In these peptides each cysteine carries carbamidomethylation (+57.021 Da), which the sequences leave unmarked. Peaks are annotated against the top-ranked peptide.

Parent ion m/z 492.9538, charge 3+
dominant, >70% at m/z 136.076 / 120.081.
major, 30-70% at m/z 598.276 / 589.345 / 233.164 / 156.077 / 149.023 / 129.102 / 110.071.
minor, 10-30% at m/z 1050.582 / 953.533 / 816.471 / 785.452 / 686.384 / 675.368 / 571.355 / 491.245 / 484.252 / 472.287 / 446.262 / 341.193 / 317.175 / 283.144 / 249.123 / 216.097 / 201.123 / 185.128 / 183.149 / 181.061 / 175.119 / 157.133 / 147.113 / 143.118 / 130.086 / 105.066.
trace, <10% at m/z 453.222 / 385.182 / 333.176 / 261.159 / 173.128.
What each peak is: {"immonium F": 120.081, "immonium H": 110.071, "y5": 589.345, "y1": 175.119, "a2": 157.133, "y9": 1050.582, "y7": 816.471, "b2": 185.128, "y8": 953.533}
First choice: LANKPHNLPVFAR
Confidence: 99%
Modifications: none; Elemental formula: C68H109N21O16; Theoretical neutral mass: 1475.8361 Da; Mass error: +2.3 ppm; Intensity explained: 30%; Source protein: Guanine nucleotide exchange factor mss4,putative (G4LUP9); Location: 43-55; Species: Schistosoma mansoni; Neutral mass: 1475.840 Da

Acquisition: Origin (species): Schistosoma mansoni. Experimental condition: material: male head; time: adult, 45 days after mouse infection; sex: male. The proteins were cleaved with trypsin.